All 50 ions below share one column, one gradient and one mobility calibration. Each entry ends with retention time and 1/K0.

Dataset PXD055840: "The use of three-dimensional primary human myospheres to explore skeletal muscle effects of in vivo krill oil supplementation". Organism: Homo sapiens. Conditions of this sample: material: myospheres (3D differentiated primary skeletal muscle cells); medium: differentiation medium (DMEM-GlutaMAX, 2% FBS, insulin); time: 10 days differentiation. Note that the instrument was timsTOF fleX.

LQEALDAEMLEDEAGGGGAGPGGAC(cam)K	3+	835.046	30.4	1.028
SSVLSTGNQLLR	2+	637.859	24.9	0.909
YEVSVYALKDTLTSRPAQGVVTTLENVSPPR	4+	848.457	36.2	1.044
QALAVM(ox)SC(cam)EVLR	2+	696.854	22.5	0.957
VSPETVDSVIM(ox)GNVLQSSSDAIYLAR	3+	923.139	39.1	1.092
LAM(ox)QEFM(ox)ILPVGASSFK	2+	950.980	35.4	1.115
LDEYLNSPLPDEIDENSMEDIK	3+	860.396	34.5	0.960
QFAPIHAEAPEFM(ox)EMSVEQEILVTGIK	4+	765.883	39.9	1.000
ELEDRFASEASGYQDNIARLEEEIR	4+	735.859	34.2	0.921
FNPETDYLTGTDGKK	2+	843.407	20.5	1.090
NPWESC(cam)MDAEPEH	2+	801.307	22.1	0.979
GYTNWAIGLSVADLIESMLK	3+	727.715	42.2	0.957
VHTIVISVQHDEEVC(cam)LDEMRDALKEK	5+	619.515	30.8	0.862
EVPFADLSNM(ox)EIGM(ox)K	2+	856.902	30.0	1.029
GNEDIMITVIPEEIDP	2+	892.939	41.7	1.078
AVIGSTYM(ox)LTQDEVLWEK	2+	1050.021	34.2	1.175
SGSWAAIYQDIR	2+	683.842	32.6	0.950
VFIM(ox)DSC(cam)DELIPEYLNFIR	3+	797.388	42.0	1.010
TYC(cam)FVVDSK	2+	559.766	22.1	0.857
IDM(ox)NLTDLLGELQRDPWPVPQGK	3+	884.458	41.9	0.986
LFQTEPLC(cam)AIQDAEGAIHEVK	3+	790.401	36.3	1.019
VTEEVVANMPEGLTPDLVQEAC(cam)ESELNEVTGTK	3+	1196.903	39.1	1.139
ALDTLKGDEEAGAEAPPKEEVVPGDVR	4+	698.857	21.0	0.953
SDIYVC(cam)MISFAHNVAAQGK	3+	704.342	37.6	0.927
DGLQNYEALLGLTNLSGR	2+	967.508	41.9	1.146
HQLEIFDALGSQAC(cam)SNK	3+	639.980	30.1	0.903
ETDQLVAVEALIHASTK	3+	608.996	37.2	0.870
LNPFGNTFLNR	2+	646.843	32.6	0.947
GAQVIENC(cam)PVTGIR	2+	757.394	21.3	0.982
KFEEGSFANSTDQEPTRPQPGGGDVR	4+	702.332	15.8	0.930
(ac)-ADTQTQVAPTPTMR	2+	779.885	21.0	0.999
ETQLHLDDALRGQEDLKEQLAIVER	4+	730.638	32.0	0.908
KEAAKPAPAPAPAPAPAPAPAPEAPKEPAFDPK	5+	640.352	18.6	0.927
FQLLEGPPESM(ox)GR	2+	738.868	27.6	0.961
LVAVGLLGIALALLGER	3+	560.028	42.2	0.921
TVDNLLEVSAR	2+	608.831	26.2	0.884
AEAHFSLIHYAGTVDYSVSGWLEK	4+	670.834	35.3	0.923
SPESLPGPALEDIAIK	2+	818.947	33.4	1.042
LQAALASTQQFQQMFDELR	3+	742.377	41.0	0.942
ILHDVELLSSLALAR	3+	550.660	36.4	0.857
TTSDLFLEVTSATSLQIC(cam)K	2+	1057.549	39.7	1.192
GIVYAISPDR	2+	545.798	22.7	0.858
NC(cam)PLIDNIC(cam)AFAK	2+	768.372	35.3	1.010
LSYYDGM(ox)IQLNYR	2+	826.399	29.8	1.041
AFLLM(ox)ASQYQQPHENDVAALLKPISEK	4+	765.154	34.1	0.995
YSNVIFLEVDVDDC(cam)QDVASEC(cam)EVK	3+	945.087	36.5	0.995
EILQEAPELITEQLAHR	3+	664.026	35.6	0.907
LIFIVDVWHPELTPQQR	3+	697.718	39.5	0.864
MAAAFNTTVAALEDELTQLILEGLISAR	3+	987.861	42.2	1.141
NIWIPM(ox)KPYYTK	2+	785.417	25.3	1.020